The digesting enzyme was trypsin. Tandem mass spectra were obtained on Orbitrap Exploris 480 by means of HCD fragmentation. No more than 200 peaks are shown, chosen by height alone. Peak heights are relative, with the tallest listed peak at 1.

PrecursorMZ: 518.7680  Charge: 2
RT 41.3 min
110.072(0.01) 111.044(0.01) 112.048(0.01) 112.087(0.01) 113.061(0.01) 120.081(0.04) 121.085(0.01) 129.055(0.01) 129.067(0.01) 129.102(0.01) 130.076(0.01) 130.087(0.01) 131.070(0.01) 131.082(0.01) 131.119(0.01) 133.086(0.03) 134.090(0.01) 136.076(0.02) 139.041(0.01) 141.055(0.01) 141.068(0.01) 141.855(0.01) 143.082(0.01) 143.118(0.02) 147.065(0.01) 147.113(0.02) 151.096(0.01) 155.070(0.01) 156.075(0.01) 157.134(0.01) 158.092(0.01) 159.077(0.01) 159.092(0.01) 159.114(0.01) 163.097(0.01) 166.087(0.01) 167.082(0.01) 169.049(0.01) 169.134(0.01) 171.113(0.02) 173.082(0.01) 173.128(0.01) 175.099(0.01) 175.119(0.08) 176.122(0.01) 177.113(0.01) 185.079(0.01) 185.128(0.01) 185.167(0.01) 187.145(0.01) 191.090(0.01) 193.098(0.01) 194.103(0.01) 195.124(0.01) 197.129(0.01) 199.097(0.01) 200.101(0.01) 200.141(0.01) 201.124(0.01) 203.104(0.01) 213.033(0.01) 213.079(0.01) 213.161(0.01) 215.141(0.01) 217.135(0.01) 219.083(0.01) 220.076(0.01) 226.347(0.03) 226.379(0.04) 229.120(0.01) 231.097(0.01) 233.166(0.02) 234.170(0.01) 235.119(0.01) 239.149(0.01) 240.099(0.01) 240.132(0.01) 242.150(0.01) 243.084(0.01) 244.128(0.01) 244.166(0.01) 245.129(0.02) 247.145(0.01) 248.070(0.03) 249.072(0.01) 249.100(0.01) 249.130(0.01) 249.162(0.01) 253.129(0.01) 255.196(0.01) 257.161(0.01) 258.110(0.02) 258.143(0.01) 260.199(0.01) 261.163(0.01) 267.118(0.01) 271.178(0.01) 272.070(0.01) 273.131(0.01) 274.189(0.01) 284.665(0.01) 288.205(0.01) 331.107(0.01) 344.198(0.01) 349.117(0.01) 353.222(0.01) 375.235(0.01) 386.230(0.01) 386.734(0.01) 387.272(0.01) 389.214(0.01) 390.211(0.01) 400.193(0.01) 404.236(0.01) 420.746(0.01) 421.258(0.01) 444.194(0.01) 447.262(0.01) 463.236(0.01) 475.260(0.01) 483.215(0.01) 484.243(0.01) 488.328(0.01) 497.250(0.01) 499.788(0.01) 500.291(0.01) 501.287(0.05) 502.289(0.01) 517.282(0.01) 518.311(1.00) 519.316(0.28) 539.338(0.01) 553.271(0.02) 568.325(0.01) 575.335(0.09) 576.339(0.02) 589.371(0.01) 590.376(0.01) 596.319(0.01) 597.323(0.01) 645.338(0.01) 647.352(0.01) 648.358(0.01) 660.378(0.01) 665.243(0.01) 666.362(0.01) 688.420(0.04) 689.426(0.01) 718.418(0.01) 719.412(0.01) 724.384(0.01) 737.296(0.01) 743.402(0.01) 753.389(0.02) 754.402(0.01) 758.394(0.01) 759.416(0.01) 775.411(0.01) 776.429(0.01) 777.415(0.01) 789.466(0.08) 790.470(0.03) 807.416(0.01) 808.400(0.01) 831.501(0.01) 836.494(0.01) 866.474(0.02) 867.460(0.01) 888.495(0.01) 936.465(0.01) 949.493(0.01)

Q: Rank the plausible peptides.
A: SC[Carbamidomethyl]TIGMVLR
Probability: 99%

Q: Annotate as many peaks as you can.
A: 112.087 -> imm. R-NH3 | 158.092 -> y1-NH3 | 175.119 -> y1 | 176.122 -> y1 13C | 220.076 -> a2 | 248.070 -> b2 | 249.072 -> b2 13C | 271.178 -> y2-NH3 | 288.205 -> y2 | 331.107 -> b3-H2O | 349.117 -> b3 | 386.230 -> y7-H2O^2 | 386.734 -> y7-H2O^2 13C | 387.272 -> y3 | 444.194 -> b4-H2O | 501.287 -> y4-NH3 | 502.289 -> y4-NH3 13C | 575.335 -> y5 | 576.339 -> y5 13C | 688.420 -> y6 | 689.426 -> y6 13C | 789.466 -> y7 | 790.470 -> y7 13C | 949.493 -> y8

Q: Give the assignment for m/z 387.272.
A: The ion observed at m/z 387.272 is y3. It represents the last 3 residues (VLR), charge 1+.